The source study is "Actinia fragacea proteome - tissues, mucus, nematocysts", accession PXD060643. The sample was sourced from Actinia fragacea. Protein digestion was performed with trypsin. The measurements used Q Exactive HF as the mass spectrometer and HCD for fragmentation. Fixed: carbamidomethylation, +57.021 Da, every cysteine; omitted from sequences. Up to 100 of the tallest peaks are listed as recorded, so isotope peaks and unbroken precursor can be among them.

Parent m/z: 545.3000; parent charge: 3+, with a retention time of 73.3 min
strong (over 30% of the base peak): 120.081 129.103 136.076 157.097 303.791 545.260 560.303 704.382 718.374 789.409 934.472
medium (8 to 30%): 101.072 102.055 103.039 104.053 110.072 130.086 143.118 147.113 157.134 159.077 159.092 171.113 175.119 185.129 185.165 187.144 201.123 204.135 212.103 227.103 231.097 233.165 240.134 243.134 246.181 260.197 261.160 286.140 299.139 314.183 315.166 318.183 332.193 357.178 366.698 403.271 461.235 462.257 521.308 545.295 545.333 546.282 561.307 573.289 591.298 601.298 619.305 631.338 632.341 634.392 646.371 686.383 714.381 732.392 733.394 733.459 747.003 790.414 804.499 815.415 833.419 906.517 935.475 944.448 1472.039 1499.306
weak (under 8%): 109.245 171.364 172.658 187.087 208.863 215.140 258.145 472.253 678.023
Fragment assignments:
101.072: imm(Q)
102.055: imm(E)
120.081: imm(F)
129.103: y1-H2O
130.086: y1-NH3
143.118: a2
147.113: y1
171.113: b2
204.135: y2
240.134: int(SAV-H2O)
258.145: int(SAV)
314.183: y3-H2O
315.166: y3-NH3
318.183: b3
332.193: y3
357.178: int(VEQ)
461.235: y4
545.295: precursor³⁺
560.303: b5
561.307: b5 M+1
631.338: y6
632.341: y6 M+1
714.381: b7-H2O
718.374: y7
732.392: b7
733.394: b7 M+1
789.409: y8
790.414: y8 M+1
Leading candidate: IGFIETAIASAVEQGK
Reliability: 0.99
Other possibilities: none
Elemental formula: C73H120N18O24; Backbone bonds with an ion: 11 of 15; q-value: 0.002; Protein: Extended synaptotagmin-2-like (LOC116300826, A0A6P8IFY4); Position in protein: 1155-1170; Measured neutral mass: 1632.878 Da; Residues whose order the peaks leave open: I1-G2, I4-E5, T6-A7, A11-V12